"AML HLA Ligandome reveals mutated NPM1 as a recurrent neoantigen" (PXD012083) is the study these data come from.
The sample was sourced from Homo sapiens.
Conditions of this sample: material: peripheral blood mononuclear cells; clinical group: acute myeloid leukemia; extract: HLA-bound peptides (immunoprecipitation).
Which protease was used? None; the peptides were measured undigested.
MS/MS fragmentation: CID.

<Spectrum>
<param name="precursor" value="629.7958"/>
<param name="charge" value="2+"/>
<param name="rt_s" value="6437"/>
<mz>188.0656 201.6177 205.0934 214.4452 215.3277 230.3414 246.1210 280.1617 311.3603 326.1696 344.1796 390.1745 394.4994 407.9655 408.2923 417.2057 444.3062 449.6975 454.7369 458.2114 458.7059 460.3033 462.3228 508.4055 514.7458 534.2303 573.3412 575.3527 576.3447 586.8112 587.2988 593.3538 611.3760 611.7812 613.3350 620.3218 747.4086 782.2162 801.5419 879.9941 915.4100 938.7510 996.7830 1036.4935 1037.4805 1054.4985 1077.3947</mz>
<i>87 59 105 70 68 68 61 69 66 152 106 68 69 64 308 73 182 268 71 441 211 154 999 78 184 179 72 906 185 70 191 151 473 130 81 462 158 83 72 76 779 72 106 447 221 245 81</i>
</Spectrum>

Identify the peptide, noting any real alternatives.
ETLPFHSGGQW (99%)

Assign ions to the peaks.
205.09 (y1); 390.17 (y3); 534.23 (y5); 915.41 (y8); 458.21 (y8++); 514.75 (y9++); 344.18 (b3); 1054.50 (b10); 449.70 (y8-NH3++); 326.17 (b3-H2O); 1036.49 (b10-H2O); 1037.48 (b10-NH3)

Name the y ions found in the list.
y1, y3, y5, y8 and y9.

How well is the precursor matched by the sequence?
The theoretical value, m/z 629.7962, yields a relative error of -0.6 ppm.